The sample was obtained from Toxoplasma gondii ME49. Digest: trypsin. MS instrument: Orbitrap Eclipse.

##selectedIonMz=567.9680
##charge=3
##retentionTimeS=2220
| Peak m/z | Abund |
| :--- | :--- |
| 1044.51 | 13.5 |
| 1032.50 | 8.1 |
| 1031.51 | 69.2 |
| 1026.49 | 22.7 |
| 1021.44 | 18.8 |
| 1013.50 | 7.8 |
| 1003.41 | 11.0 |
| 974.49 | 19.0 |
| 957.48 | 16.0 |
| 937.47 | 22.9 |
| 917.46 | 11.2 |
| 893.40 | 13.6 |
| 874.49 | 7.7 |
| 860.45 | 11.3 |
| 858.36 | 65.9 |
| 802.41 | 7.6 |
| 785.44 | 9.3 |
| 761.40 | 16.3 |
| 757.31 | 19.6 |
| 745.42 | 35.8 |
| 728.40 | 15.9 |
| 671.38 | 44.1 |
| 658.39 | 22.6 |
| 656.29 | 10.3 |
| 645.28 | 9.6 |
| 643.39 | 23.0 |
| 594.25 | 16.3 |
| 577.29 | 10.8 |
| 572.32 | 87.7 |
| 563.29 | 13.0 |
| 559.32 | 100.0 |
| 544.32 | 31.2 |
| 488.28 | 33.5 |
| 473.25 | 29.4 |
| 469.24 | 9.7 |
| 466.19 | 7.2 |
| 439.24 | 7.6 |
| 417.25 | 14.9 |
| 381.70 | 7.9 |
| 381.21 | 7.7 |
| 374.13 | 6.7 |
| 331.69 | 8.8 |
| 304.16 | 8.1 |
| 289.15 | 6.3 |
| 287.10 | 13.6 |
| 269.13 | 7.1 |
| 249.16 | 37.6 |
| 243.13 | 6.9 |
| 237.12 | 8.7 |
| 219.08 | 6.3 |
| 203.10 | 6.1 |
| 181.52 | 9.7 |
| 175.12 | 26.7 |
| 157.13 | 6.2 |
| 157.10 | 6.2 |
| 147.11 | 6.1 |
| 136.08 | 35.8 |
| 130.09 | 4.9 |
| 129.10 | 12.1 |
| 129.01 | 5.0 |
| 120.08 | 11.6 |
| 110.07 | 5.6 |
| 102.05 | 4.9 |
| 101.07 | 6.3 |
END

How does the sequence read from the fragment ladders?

For precursor m/z 567.9680 and charge 3+: neutral mass 1700.882 Da.

From a start of water plus a proton (19.018), the y ions read from the C-terminal end:
y1 175.12: +156.10 = R
y2 304.16: +129.04 = E
y3 417.25: +113.09 = L/I
y4 488.28: +71.03 = A
y5 559.32: +71.04 = A
y6 658.39: +99.07 = V
y7 745.42: +87.03 = S
y8 860.45: +115.03 = D
y9 917.46: +57.01 = G
y10 974.49: +57.03 = G
y11 1031.51: +57.02 = G
From the final y ion to the whole peptide (MH+): 670.38 = a gap (residues unknown)

b fragments, read from the N-terminus, starting with one proton (1.007):
b ion 473.25: +472.24 = a gap (residues unknown)
b ion 572.32: +99.07 = V
b ion 671.38: +99.06 = V
b ion 728.40: +57.02 = G
b ion 785.44: +57.04 = G
b ion 957.48: +172.04 = a gap consistent with D + G
b ion 1044.51: +87.03 = S

Putting the steps together: <472.24>VVGGGDSVAALER. This is not a full sequence. Mass does not tell L from I, so L stands for either.

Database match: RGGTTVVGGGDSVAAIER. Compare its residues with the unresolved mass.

RGGTT weighs 472.239, for the gap of 472.24.
Calculated mass 1700.881 Da; observed 1700.882 Da.

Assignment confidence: 0.99
Marked peaks: 102.05 (E immonium); 129.10 (int(VG-CO)); 157.10 (int(VG)); 175.12 (y(1)); 203.10 (int(TT)); 237.12 (b(5) 2+); 243.13 (int(IE)); 287.10 (int(GGGD)); 304.16 (y(2)); 417.25 (y(3)); 473.25 (b(5)); 488.28 (y(4)); 544.32 (a(6)); 559.32 (y(5)); 563.29 (b(13)-H2O 2+); 572.32 (b(6)); 643.39 (a(7)); 658.39 (y(6)); 671.38 (b(7)); 728.40 (b(8)); 745.42 (y(7)); 785.44 (b(9)); 860.45 (y(8)); 917.46 (y(9)); 957.48 (b(11)); 974.49 (y(10)); 1013.50 (y(11)-H2O); 1026.49 (b(12)-H2O); 1031.51 (y(11)); 1044.51 (b(12))
Likely co-fragmented peptide: LYTYQMC[+57.0215]R, charge 2, m/z 567.76; its peaks: 466.19 (y(3)); 594.25 (y(4)); 757.31 (y(5)); 858.36 (y(6))